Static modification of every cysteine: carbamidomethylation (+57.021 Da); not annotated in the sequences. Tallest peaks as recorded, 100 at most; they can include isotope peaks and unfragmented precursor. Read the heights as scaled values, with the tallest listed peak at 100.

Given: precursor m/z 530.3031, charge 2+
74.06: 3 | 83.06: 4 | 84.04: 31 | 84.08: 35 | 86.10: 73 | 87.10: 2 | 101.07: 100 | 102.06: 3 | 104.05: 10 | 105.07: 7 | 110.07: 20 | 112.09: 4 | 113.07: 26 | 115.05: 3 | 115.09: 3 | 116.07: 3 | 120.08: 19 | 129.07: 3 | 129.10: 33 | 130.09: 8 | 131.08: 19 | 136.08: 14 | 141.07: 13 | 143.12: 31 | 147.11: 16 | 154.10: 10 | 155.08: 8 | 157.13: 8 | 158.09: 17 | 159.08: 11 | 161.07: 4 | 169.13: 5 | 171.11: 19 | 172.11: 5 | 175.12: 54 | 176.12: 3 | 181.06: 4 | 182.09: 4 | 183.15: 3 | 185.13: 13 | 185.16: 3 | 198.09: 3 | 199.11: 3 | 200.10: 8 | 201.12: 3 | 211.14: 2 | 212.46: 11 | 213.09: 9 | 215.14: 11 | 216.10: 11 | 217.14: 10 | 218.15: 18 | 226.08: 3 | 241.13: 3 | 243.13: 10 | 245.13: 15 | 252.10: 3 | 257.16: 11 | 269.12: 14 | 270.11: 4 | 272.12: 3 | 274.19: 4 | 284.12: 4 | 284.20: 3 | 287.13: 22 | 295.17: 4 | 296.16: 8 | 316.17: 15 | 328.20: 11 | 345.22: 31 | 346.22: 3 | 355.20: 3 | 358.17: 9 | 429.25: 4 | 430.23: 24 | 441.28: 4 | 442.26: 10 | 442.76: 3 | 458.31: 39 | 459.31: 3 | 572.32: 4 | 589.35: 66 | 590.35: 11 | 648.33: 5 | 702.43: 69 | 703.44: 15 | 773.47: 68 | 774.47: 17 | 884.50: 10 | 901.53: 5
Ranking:
1) ASQALMLAVR (very high, 99%)
Calculated mass: 1058.5906 Da | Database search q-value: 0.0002 | Residues the ladder does not order: A1-S2
Annotated peaks: 84.04 Imm-Q-NH3, 86.10 Imm-L/I, 87.10 Imm-L/I M+1, 101.07 Imm-Q, 104.05 Imm-M, 112.09 Imm-R-NH3, 131.08 a(2), 141.07 b(2)-H2O, 143.12 internal-AV-CO, 157.13 internal-AL-CO, 158.09 y(1)-NH3, 159.08 b(2), 171.11 internal-AV, 172.11 internal-QA-CO, 175.12 y(1), 176.12 y(1) M+1, 185.13 internal-AL, 198.09 internal-SQ-H2O, 200.10 internal-QA, 216.10 internal-SQ, 217.14 internal-LM-CO, 245.13 internal-LM, 257.16 y(2)-NH3, 269.12 b(3)-H2O, 270.11 b(3)-NH3, 274.19 y(2), 284.20 internal-LAV, 287.13 b(3), 295.17 y(5)^2+, 316.17 internal-ALM, 328.20 y(3)-NH3, 345.22 y(3), 346.22 y(3) M+1, 358.17 b(4), 429.25 internal-ALML, 441.28 y(4)-NH3, 458.31 y(4), 459.31 y(4) M+1, 572.32 y(5)-NH3, 589.35 y(5), 590.35 y(5) M+1, 702.43 y(6), 703.44 y(6) M+1, 773.47 y(7), 774.47 y(7) M+1, 884.50 y(8)-NH3, 901.53 y(8)

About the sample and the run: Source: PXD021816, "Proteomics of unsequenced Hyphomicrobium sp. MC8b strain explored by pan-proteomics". The sample derives from Hyphomicrobium sp. MC8b. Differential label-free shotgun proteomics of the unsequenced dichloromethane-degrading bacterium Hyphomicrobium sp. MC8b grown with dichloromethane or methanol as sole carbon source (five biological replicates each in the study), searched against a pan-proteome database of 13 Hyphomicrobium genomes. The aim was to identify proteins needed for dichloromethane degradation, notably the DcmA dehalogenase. Recorded for this sample: strain: MC8b; material: cells; medium: mineral minimal medium; time: exponential phase; genome: PRJEB40967. Cleavage enzyme: trypsin. The mass spectrometer used for acquisition was Q Exactive HF.